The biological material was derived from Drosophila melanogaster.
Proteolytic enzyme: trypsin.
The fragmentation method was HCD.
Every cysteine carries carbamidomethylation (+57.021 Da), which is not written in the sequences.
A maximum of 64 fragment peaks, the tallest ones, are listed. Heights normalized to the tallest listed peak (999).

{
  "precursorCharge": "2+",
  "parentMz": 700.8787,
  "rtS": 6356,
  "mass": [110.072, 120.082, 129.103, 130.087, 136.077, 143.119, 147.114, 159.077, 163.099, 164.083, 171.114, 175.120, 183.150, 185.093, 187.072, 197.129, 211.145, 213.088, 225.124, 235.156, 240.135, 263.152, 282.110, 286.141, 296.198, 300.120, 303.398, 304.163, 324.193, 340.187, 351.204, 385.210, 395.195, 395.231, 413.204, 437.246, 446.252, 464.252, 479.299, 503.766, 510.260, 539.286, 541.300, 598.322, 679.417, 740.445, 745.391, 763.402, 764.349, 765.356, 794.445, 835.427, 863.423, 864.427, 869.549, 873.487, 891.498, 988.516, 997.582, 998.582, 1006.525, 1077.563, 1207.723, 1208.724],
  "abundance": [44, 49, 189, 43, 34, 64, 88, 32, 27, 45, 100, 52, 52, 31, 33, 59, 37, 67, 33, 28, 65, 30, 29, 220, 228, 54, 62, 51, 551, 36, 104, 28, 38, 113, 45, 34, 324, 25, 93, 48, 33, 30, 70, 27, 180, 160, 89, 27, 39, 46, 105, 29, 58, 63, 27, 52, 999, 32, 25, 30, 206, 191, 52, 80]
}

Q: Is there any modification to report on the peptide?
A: Yes, namely cyclisation to pyroglutamate on the N-terminus.

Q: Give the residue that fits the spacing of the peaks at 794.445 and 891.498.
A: A residue mass of 97.053, that of proline (P), matches the observed gap of 97.053.

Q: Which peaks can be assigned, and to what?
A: y1 = 147.11 | y3 = 351.20 | y4 = 479.30 | y6 = 679.42 | y7 = 794.45 | y8 = 891.50 | y8++ = 446.25 | y9 = 1006.53 | y9++ = 503.77 | y10 = 1077.56 | y10++ = 539.29 | b2 = 225.12 | b3 = 324.19 | b4 = 395.23 | b5 = 510.26 | y1-H2O = 129.10 | y1-NH3 = 130.09 | y8-H2O = 873.49 | y8-H2O++ = 437.25 | y9-H2O = 988.52 | a2 = 197.13 | a3 = 296.20 | int. VA-CO = 143.12 | int. AD-CO = 159.08 | int. VA = 171.11 | int. DP-CO = 185.09 | int. AD = 187.07 | int. DP = 213.09 | int. PDS-H2O = 282.11 | int. VAD = 286.14 | int. PDS = 300.12 | int. PDSL = 413.20 | int. PDSLK = 541.30 | int. PDSLKG = 598.32 | F immonium = 120.08

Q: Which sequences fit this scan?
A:
  (-17.03)-QLVADPDSLKGFK: near certain

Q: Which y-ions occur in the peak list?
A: y1, y3, y4, y6, y7, y8, y9 and y10.